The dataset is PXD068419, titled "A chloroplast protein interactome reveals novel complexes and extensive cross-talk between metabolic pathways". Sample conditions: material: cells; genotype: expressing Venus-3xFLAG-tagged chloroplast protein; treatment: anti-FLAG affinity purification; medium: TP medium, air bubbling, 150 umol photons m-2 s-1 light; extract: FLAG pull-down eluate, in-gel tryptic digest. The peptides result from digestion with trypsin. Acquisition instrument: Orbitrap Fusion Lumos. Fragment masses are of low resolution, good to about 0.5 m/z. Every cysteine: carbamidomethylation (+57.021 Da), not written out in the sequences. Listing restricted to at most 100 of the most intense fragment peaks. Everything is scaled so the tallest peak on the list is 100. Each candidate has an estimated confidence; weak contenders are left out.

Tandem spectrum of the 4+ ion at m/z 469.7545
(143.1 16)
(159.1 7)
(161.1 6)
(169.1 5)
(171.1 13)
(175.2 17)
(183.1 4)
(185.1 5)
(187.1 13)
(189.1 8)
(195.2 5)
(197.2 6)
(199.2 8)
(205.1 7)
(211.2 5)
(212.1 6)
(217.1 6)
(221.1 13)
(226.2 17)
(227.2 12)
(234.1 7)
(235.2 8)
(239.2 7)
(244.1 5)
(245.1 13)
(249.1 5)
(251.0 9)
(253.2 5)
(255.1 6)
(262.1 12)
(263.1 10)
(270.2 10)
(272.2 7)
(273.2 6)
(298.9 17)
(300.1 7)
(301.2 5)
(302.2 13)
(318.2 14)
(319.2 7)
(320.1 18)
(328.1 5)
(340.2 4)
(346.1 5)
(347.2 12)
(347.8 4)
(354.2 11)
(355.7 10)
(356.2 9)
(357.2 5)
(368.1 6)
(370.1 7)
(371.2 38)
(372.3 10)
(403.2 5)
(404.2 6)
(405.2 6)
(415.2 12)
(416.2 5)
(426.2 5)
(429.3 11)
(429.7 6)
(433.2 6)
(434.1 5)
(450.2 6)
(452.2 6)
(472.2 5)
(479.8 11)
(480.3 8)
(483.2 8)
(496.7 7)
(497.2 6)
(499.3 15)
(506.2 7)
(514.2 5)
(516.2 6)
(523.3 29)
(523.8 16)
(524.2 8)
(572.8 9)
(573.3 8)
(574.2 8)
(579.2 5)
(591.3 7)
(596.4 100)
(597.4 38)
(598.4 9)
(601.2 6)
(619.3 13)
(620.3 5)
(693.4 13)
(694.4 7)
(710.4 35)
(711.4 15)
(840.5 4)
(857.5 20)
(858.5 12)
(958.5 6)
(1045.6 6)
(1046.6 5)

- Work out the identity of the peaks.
  175.2 y1+ | 371.2 y3+ | 499.3 y4+ | 596.4 y5+ | 298.9 y5++ | 710.4 y6+ | 355.7 y6++ | 857.5 y7+ | 429.3 y7++ | 958.5 y8+ | 479.8 y8++ | 1045.6 y9+ | 523.3 y9++ | 572.8 y10++ | 171.1 b2+ | 415.2 b4+ | 619.3 b6+ | 354.2 y3-NH3+ | 693.4 y6-NH3+ | 840.5 y7-NH3+ | 143.1 a2+ | 272.2 a3+ | 372.3 y3+ isotope | 597.4 y5+ isotope | 620.3 b6+ isotope | 694.4 y6-NH3+ isotope | 711.4 y6+ isotope | 858.5 y7+ isotope | 1046.6 y9+ isotope

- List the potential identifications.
  LGEDFGIVSTFNPKPVR [99%]

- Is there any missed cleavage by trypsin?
  Zero missed sites.

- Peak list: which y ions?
  y1, y3, y4, y5, y6, y7, y8, y9 and y10.